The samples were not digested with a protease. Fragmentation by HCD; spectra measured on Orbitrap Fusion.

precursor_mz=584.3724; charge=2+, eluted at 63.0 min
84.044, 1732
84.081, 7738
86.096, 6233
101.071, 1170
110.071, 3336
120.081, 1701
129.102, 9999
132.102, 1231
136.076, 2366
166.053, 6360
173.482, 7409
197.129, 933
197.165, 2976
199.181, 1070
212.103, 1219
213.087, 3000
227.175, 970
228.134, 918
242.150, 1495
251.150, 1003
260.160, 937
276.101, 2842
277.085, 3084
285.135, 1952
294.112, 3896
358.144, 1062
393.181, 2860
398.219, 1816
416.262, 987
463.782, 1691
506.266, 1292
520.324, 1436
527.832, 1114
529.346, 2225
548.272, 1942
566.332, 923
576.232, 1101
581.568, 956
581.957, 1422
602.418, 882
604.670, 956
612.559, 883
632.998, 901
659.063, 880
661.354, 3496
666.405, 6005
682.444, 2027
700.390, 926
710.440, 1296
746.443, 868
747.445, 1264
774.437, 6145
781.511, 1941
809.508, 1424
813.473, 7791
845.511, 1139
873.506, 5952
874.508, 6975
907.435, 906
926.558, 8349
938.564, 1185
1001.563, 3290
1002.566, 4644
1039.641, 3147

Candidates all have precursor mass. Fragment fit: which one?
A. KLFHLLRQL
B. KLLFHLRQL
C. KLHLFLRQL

Answer: B (KLLFHLRQL). Totals of matched b and y ions: 8 for A, 10 for B and 8 for C.

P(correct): 99%
What each peak is:
84.044 → imm(Q-NH3)
84.081 → imm(K-NH3)
86.096 → imm(L/I)
101.071 → imm(Q)
110.071 → imm(H)
120.081 → imm(F)
132.102 → y1
242.150 → y2-H2O
260.160 → y2
398.219 → LFH internal
416.262 → y3
463.782 → y7 2+
520.324 → y8 2+
529.346 → y4
666.405 → y5
813.473 → y6
926.558 → y7
1039.641 → y8